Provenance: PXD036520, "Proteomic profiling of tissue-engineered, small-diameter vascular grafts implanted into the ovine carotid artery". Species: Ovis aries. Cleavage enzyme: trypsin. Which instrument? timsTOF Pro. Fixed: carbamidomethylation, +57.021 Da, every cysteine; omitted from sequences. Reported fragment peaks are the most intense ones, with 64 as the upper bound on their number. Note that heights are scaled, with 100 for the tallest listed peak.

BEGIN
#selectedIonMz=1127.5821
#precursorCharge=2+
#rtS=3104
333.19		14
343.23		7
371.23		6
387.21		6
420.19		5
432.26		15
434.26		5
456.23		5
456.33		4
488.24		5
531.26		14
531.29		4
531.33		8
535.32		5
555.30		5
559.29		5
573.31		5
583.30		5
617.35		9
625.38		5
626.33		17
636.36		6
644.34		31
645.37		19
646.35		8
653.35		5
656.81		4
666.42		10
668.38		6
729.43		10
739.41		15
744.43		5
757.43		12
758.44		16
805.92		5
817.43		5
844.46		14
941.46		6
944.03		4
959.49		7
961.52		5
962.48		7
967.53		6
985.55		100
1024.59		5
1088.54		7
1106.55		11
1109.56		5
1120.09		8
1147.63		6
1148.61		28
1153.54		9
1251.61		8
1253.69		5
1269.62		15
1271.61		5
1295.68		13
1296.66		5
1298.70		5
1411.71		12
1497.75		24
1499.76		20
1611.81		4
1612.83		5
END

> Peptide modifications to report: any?
No, there is none to report.

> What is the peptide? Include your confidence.
ATVVCLISDFYPGSVNVVWK
Estimated probability: 99%

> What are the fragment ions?
- 985.55: y9+
- 644.34: b6+
- 1148.61: y10+
- 1497.75: y13+
- 645.37: y5+
- 626.33: b6-H2O+
- 1269.62: b11+
- 432.26: y3+
- 739.41: b7-H2O+
- 333.19: y2+
- 844.46: b8+
- 531.26: b5+
- 1295.68: y11+
- 757.43: b7+
- 1106.55: b10+
- 729.43: a7+
- 531.33: y4+
- 1251.61: b11-H2O+
- 959.49: b9+
- 343.23: a4+
- 1088.54: b10-H2O+
- 371.23: b4+
- 967.53: y9-H2O+
- 744.43: y6+
- 805.92: y14++

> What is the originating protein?
Ig-like domain-containing protein (JEQ12_007521, A0A836CU14), residues 373 to 392.

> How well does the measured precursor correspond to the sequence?
theoretical_mz=1127.5825; error=-0.3 ppm.